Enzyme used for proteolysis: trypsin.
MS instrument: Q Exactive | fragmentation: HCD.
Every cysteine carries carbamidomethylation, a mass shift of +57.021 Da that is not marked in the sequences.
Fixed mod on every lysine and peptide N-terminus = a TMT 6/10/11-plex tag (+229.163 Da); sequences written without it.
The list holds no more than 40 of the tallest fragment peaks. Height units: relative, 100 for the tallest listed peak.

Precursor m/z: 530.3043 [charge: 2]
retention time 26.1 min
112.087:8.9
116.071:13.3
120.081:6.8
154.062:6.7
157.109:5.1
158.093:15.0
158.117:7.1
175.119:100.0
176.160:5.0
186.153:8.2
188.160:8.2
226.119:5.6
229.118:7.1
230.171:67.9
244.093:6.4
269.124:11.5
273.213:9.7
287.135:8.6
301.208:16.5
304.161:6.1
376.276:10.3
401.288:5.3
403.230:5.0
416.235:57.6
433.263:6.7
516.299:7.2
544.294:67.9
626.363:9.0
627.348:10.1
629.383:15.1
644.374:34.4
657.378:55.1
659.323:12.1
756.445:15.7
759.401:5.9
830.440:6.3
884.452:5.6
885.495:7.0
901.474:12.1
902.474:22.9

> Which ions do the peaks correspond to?
175.12 → y1
230.17 → whole tag
544.29 → b3
416.24 → b2
657.38 → b4
644.37 → y5
301.21 → b1
756.45 → b5
629.38 → a4
158.09 → y1-NH3
627.35 → y5-NH3
273.21 → a1
626.36 → y5-H2O
112.09 → immonium R-NH3
287.14 → y2-NH3
516.30 → a3
229.12 → VE internal
885.50 → b6
244.09 → DQ internal
304.16 → y2
759.40 → y6
157.11 → y1-H2O
403.23 → y3

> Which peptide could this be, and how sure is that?
ADQLVER (confident)

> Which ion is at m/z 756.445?
That peak, m/z 756.445, is b5: the first 5 residues (ADQLV), charge 1+.

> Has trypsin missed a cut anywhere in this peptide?
Count: 0.